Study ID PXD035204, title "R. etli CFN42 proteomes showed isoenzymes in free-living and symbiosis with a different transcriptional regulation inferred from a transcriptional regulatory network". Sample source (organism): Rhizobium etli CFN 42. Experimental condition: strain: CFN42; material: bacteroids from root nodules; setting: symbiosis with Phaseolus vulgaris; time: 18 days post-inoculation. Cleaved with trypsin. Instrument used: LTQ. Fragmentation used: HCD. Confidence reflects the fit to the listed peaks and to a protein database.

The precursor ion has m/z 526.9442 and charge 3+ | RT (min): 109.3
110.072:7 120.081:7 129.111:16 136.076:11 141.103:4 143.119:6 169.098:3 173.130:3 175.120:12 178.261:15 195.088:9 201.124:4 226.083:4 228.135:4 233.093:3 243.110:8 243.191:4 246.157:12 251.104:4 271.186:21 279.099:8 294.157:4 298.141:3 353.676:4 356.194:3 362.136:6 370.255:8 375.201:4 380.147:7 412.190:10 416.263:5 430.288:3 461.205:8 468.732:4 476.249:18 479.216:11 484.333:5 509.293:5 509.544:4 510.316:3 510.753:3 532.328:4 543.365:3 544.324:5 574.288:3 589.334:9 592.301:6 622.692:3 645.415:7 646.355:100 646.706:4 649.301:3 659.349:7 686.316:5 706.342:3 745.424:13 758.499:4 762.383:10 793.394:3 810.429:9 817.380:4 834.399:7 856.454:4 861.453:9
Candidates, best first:
* YDTVINQVGITEAR - confident
Modified residues: none
Elemental formula: C68H111N19O24
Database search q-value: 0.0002
From protein: Probable amino acid ABC transporter, substrate-binding protein (RHE_CH04006, Q2K336)
Position in protein: 94-107
Measured neutral mass: 1577.811 Da
Interpreted peaks: 136.076 = imm. Y | 173.130 = TV-28 internal | 175.120 = y1 | 201.124 = TV internal | 228.135 = IN internal | 243.110 = NQ internal | 246.157 = y2 | 251.104 = a2 | 279.099 = b2 | 356.194 = INQ internal | 362.136 = b3-18 | 375.201 = y3 | 380.147 = b3 | 461.205 = b4-18 | 476.249 = y4 | 479.216 = b4 | 574.288 = b5-18 | 589.334 = y5 | 592.301 = b5 | 646.355 = y6 | 706.342 = b6 | 745.424 = y7 | 817.380 = b7-17 | 834.399 = b7 | 856.454 = y8-17